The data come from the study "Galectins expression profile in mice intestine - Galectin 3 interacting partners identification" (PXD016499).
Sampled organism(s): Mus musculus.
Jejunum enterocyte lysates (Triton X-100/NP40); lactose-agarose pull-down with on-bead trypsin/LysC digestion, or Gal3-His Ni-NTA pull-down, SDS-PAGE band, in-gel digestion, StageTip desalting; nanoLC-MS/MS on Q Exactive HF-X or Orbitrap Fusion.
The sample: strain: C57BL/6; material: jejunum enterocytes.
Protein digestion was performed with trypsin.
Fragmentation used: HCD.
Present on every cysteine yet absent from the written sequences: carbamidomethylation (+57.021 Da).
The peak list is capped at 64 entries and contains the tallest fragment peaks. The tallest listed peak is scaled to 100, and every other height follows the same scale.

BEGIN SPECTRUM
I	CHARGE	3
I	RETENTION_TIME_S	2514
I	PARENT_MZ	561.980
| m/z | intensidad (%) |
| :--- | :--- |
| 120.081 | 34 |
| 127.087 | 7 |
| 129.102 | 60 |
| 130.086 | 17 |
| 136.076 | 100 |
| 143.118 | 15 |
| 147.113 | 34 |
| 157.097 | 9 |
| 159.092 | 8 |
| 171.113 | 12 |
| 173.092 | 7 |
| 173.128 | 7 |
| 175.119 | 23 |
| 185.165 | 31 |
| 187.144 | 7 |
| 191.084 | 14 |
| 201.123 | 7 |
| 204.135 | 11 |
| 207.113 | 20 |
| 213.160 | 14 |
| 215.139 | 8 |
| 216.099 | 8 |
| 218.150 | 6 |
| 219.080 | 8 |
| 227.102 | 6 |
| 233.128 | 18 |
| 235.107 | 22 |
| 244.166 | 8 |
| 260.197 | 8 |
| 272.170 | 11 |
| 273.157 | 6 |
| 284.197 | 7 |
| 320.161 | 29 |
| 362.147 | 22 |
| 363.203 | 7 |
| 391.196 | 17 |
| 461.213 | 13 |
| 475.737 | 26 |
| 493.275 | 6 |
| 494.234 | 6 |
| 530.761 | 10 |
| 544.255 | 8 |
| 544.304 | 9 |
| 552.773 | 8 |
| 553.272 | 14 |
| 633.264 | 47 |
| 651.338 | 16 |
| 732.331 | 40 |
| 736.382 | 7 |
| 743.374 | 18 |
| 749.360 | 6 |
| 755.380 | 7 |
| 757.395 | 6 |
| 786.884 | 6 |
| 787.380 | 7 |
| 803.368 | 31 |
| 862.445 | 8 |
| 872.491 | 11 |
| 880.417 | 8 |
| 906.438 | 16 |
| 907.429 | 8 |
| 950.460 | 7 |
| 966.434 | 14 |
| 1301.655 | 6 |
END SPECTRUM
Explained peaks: 147.11 is y1, 872.49 is y8, 651.34 is y13 2+, 213.16 is b2, 284.20 is b3, 129.10 is y1-H2O, 130.09 is y1-NH3, 185.17 is a2
Top candidate: IVAVTGDGVNDSPALKK
Match confidence: 85%
Other candidates: other (15%)
Modified residues: none; Chemical formula: C73H126N20O25; Explained intensity: 19%; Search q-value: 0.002; Neutral mass: 1682.918 Da; Cleavage: one end was not made by the enzyme; Order not shown by the fragments: I1-V2, T5-V9, N10-K16